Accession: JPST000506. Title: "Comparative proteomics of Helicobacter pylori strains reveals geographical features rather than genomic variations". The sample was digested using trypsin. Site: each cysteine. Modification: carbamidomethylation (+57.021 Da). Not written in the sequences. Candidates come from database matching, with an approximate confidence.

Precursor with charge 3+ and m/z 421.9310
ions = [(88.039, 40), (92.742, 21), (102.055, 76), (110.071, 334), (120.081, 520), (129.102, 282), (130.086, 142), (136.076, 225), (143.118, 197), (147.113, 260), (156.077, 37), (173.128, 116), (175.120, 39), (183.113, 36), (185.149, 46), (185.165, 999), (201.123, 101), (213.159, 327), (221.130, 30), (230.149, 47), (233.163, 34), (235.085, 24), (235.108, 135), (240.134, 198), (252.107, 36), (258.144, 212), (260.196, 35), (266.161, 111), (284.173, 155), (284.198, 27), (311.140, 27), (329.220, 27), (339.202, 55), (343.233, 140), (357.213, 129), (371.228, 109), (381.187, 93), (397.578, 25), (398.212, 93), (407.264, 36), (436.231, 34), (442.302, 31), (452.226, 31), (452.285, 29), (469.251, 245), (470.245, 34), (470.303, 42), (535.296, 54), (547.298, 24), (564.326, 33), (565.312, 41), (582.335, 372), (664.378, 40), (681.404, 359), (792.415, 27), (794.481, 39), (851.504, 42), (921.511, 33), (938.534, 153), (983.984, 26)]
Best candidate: IVLSGIVLANHK (prob. 99%)
PTMs: none
Elemental formula: C58H102N16O15
Monoisotopic mass: 1262.7711 Da
Precursor mass error: +0.1 ppm
Bonds covered: 10 of 11
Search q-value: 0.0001
From protein: Replicative DNA helicase DnaB (dnaB, O25916)
Species: Helicobacter pylori
Residues whose order the peaks leave open: I1-V2
Identified fragments:
- 185.165: a2
- 582.335: y5
- 681.404: y6
- 110.071: imm. H
- 213.159: b2
- 129.102: y1-H2O
- 147.113: y1
- 469.251: y4
- 258.144: LSG internal
- 240.134: LSG-H2O internal
- 284.173: y2
- 938.534: y9
- 130.086: y1-NH3
- 357.213: VLSG internal
- 173.128: LS-CO internal
- 266.161: y2-H2O
- 371.228: LSGI internal
- 201.123: LS internal
- 398.212: y3
- 381.187: y3-NH3
- 851.504: y8
- 470.303: b5
- 565.312: y5-NH3
- 664.378: y6-NH3
- 794.481: y7
- 183.113: LS-H2O internal
- 252.107: NH internal
- 436.231: LANH internal
- 921.511: y9-NH3
- 452.226: y4-NH3
- 442.302: a5
- 452.285: b5-H2O
- 284.198: VLA internal